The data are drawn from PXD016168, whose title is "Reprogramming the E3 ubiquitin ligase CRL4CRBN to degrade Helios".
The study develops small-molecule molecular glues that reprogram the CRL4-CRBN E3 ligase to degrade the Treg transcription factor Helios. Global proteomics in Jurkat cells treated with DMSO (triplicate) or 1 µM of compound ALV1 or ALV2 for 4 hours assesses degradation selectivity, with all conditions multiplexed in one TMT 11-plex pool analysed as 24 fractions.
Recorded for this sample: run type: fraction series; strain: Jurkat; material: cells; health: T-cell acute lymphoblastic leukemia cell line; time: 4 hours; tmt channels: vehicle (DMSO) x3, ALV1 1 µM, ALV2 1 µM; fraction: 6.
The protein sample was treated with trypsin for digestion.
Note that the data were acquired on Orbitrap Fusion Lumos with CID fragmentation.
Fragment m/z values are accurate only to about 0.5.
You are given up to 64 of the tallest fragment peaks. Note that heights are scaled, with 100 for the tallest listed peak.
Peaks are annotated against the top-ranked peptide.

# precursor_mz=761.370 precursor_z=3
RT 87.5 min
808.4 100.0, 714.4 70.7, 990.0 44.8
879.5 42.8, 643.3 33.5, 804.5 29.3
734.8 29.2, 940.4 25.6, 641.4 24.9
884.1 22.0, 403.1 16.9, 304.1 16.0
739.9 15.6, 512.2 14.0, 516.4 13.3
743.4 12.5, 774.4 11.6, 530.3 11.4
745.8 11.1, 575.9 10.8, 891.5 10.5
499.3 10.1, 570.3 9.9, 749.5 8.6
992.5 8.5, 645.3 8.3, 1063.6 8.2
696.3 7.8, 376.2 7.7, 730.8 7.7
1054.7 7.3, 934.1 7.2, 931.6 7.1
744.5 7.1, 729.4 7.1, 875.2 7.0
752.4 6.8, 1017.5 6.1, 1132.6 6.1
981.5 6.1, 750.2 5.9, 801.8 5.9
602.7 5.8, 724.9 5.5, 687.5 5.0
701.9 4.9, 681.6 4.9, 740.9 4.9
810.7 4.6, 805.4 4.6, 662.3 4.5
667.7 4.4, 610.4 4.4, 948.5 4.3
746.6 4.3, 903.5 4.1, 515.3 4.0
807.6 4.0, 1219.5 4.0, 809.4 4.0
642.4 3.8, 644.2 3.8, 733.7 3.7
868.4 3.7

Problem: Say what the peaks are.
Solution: {"y2": 304.1, "y3": 403.1, "b3": 499.3, "y4": 516.4, "b4": 570.3, "b10++": 575.9, "y10++": 610.4, "b5": 641.4, "b5 isotope": 642.4, "y5": 645.3, "y12++": 696.3, "y13-H2O++": 730.8, "y13++": 739.9, "b13-H2O++": 745.8, "y6": 774.4, "b6": 804.5, "b6 isotope": 805.4, "b15++": 884.1, "b7": 891.5, "y7": 903.5, "b16++": 940.4, "b8": 948.5, "b17++": 990.0, "y8": 1017.5, "b18++": 1054.7, "b9": 1063.6, "y10": 1219.5}

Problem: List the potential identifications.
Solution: [TMT6plex]-GLVAAYSGDSDNEEELVER (confident)

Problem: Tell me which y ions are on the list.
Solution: y2, y3, y4, y5, y6, y7, y8, y10, y12 and y13.

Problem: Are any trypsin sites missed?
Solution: No site was missed.

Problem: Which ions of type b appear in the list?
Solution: b3, b4, b5, b6, b7, b8, b9, b10, b15, b16, b17 and b18.